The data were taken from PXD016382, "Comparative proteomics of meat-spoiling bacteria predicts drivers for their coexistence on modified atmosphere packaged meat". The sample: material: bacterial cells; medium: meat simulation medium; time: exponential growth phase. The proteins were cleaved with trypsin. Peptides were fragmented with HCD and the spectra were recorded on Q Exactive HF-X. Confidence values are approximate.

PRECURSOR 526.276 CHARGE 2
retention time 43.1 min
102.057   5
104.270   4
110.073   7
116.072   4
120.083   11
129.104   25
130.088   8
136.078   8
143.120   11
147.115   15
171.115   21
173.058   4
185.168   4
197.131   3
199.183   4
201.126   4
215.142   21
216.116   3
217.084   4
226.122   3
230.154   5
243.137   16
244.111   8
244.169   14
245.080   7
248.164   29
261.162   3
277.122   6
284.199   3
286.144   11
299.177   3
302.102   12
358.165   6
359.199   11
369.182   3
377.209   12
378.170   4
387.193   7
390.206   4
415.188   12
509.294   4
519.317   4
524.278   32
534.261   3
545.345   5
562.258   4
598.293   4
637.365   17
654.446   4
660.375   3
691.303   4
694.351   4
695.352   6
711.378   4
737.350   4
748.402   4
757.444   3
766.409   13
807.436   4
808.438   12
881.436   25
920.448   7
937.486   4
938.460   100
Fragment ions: 147.115 = y1+; 248.164 = y2+; 377.209 = y3+; 524.278 = y4+; 637.365 = y5+; 766.409 = y6+; 881.436 = y7+; 938.460 = y8+; 171.115 = b2+; 286.144 = b3+; 415.188 = b4+; 129.104 = y1-H2O+; 130.088 = y1-NH3+; 230.154 = y2-H2O+; 359.199 = y3-H2O+; 748.402 = y6-H2O+; 920.448 = y8-H2O+; 143.120 = a2+; 387.193 = a4+; 173.058 = internal GD; 215.142 = internal EI-CO; 217.084 = internal DE-CO; 243.137 = internal EI; 245.080 = internal DE; 261.162 = internal IF; 277.122 = internal FE; 302.102 = internal GDE; 358.165 = internal DEI; 378.170 = internal FET; 390.206 = internal EIF; 102.057 = imm. E; 120.083 = imm. F
Candidate: IGDEIFETK
Est. probability: 0.99
Other possibilities: none
PTMs: none; Formula: C47H74N10O17; Backbone bonds with an ion: 8 of 8; From protein: UDP-N-acetylmuramoyl-L-alanyl-D-glutamate--2,6-diaminopimelate ligase (murE, A0AAW8RCS5); Species: Carnobacterium divergens